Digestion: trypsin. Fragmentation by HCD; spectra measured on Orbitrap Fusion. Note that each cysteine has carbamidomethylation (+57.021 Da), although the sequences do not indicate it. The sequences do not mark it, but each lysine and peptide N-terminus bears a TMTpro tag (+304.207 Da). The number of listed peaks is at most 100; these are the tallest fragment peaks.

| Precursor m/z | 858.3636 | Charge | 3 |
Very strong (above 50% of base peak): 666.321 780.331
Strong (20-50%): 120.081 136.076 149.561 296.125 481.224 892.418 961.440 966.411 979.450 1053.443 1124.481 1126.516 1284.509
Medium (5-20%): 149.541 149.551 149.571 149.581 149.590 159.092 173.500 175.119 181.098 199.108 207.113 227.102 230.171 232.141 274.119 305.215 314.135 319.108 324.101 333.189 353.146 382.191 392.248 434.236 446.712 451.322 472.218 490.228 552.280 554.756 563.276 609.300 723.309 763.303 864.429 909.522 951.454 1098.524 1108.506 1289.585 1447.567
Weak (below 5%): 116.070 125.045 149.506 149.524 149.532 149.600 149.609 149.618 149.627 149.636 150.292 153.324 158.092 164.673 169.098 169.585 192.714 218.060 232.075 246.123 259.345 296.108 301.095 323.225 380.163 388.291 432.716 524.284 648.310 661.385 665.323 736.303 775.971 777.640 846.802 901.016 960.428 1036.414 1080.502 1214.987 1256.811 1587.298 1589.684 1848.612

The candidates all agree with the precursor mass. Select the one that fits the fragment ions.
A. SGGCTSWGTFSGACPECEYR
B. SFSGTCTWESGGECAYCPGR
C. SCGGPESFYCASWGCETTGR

The answer is SCGGPESFYCASWGCETTGR, option C.

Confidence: confident
Fragment annotation:
y1: 175.12
y2: 232.14
y3: 333.19
y4: 434.24
y5: 563.28
y6: 723.31
y7: 780.33
y8: 966.41
y9: 1053.44
y10: 1124.48
y11: 1284.51
y12: 1447.57
b1: 392.25
b2: 552.28
b3: 609.30
b4: 666.32
b6: 892.42
b7: 979.45
b8: 1126.52
b9: 1289.59
y1-NH3: 158.09
y7-NH3: 763.30
y9-NH3: 1036.41
b4-H2O: 648.31
b7-H2O: 961.44
b8-H2O: 1108.51
b12-H2O: 1589.68
a2: 524.28
a7: 951.45
a8: 1098.52
internal PE-CO: 199.11
internal CG: 218.06
internal PE: 227.10
internal CA: 232.08
internal SW-CO: 246.12
internal SW: 274.12
internal YC-CO: 296.11
internal PES-H2O: 296.13
internal CAS-H2O: 301.10
internal PES: 314.14
internal CAS: 319.11
internal YC: 324.10
imm. F: 120.08
imm. Y: 136.08
imm. W: 159.09
whole tag: 305.22